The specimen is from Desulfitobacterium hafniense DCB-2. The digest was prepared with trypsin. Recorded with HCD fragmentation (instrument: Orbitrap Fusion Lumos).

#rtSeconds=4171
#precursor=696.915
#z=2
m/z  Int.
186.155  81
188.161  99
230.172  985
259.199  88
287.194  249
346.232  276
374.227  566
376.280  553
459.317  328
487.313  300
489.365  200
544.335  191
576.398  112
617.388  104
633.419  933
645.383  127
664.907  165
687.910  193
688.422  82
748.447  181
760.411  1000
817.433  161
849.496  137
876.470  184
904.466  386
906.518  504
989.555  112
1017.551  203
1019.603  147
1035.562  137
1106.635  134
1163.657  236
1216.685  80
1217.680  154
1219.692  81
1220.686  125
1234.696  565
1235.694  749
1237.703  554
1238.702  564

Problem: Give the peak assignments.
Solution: {"376.280": "y1 +K(tmt)", "489.365": "y2 +L", "576.398": "y3 +S", "633.419": "y4 +G", "748.447": "y5 +D", "849.496": "y6 +T", "906.518": "y7 +G", "1019.603": "y8 +I", "1106.635": "y9 +S", "287.194": "b1 +(tmt)-G", "374.227": "b2 +S", "487.313": "b3 +I", "544.335": "b4 +G", "645.383": "b5 +T", "760.411": "b6 +D", "817.433": "b7 +G", "904.466": "b8 +S", "1017.551": "b9 +L", "259.199": "a1", "346.232": "a2", "459.317": "a3", "617.388": "a5", "876.470": "a8", "989.555": "a9", "687.910": "prec-H2O++", "230.172": "whole tag"}

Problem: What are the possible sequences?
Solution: (tmt)-GSIGTDGSLK(tmt) [almost certain, 99%]

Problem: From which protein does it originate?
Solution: Glycoside hydrolase family 18 (Dhaf_4489, B8FWJ2), residues 382 to 391.

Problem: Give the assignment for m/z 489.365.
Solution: m/z 489.365 corresponds to y2, i.e. the last 2 residues (LK), charge 1+.